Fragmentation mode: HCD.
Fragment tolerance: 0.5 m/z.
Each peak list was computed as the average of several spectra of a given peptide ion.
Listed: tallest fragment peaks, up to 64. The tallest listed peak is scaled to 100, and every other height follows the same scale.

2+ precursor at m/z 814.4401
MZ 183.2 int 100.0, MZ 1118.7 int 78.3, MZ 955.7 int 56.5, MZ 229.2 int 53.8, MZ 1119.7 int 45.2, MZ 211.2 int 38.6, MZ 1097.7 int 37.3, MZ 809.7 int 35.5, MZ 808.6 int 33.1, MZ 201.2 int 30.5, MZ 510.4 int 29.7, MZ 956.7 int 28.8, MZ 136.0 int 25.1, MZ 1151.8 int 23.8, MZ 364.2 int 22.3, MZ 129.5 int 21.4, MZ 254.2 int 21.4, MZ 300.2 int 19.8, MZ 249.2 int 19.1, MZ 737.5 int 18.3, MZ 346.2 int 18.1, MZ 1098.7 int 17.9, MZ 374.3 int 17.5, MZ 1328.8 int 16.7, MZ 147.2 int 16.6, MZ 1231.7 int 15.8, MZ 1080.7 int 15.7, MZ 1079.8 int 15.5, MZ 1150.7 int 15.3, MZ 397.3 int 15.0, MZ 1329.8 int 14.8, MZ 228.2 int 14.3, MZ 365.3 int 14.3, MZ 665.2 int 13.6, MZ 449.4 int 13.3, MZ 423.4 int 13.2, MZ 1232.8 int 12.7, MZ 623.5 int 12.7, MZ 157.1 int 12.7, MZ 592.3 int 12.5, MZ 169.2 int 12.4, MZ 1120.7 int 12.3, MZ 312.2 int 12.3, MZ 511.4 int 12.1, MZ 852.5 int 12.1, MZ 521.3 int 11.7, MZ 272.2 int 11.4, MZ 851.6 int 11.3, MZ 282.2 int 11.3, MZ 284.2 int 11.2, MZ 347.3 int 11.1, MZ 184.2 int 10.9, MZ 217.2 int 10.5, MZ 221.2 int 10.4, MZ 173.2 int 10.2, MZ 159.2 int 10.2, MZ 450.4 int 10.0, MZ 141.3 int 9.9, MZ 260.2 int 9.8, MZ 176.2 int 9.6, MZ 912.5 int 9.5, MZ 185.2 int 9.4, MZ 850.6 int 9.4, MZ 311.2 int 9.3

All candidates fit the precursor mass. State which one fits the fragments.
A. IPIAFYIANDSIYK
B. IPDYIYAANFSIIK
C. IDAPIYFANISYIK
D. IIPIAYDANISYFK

Answer: C
Matches (b and y ions) = 5 for A, 3 for B, 15 for C and 2 for D.

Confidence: high, 99%
Ions assigned: 147.2: y1, 260.2: y2, 423.4: y3, 623.5: y5, 737.5: y6, 808.6: y7, 955.7: y8, 1118.7: y9, 1231.7: y10, 1328.8: y11, 665.2: y11^2+, 229.2: b2, 300.2: b3, 397.3: b4, 211.2: b2-H2O, 282.2: b3-H2O, 201.2: a2, 272.2: a3, 510.4: y4 or b5, 136.0: Imm-Y, 956.7: y8 M+1, 1119.7: y9 M+1, 1232.8: y10 M+1, 1329.8: y11 M+1